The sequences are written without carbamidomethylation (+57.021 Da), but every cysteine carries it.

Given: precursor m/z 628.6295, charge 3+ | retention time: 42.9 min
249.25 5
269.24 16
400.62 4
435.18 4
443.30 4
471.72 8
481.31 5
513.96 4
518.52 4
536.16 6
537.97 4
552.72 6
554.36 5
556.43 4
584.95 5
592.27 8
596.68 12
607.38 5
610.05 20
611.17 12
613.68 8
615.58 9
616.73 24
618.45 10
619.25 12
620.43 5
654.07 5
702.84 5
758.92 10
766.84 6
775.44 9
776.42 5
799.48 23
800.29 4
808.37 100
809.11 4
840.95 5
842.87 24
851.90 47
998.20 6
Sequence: FHFVSPGNTCQQIVSY
Confidence: fairly confident, 85%
Formula: C85H122N22O25S
Mass error: -0.3 ppm
Bonds covered: 5 of 15
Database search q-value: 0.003
Termini: one end was not made by the enzyme
Residues the ladder does not order: F1-S5, P6-Q12
Fragment ions:
269.24,y2+
481.31,y4+
618.45,b5+
758.92,b13++
808.37,b14++
851.90,b15++
592.27,y5-NH3+
799.48,b14-H2O++

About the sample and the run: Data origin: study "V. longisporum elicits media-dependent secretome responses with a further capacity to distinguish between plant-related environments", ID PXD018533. The sample was taken from Verticillium longisporum. Sample conditions: strain: Vl43; material: culture supernatant (exoproteome); medium: simulated xylem medium; time: 4 days in test medium after 4 days pre-culture. The enzyme used for digestion was trypsin. Tandem mass spectra were obtained on LTQ Orbitrap Velos by means of CID fragmentation. The fragment scans are low resolution (about ±0.5 m/z).